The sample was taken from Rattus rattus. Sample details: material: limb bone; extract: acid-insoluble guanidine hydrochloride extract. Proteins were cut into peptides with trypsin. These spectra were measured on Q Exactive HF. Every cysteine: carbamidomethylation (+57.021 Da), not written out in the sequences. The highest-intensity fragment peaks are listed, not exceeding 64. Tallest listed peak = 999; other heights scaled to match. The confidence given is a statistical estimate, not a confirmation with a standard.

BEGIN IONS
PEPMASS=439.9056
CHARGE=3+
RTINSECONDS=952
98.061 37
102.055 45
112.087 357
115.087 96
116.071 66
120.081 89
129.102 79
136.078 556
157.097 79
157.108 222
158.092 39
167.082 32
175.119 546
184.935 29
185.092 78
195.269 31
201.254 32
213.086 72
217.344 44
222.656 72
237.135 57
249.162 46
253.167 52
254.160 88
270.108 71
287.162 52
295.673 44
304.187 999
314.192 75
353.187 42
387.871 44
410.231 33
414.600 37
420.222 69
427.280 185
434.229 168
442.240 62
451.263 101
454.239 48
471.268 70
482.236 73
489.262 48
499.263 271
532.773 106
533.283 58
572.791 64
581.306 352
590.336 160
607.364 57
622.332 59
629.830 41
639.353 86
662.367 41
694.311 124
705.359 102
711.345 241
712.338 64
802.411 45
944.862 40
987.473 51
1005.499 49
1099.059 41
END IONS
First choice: RPSTGPDYLRR
Certainty: near certain
Formula: C56H92N20O17
Theoretical neutral mass: 1316.6949 Da
Error: +0.0 ppm
Explained intensity: 80%
Backbone bonds with an ion: 9 of 10
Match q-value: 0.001
Protein match: Kazal-type serine peptidase inhibitor domain 1 (Kazald1, F7FQ17)
Cleavage: one end was not made by the enzyme
Fragment annotation:
ion	m/z
y1	175.119
y3++	222.656
y4	607.364
y4++	304.187
y6++	410.231
y8++	489.262
y9++	532.773
y10++	581.306
y10+++	387.871
b2	254.160
b4	442.240
b5	499.263
b7	711.345
b9	987.473
y1-H2O	157.108
y1-NH3	158.092
y2-NH3	314.192
y3-NH3	427.280
y4-NH3	590.336
y4-NH3++	295.673
y5-NH3	705.359
y5-NH3++	353.187
y6-NH3	802.411
y10-NH3++	572.791
b2-NH3	237.135
b5-NH3	482.236
b7-NH3	694.311
a5	471.268
precursor-NH3+++	434.229
int. PS-CO	157.097
int. PS-H2O	167.082
int. PS	185.092
int. PD	213.086
int. GPD	270.108
R-NH3 immonium	112.087
Y immonium	136.078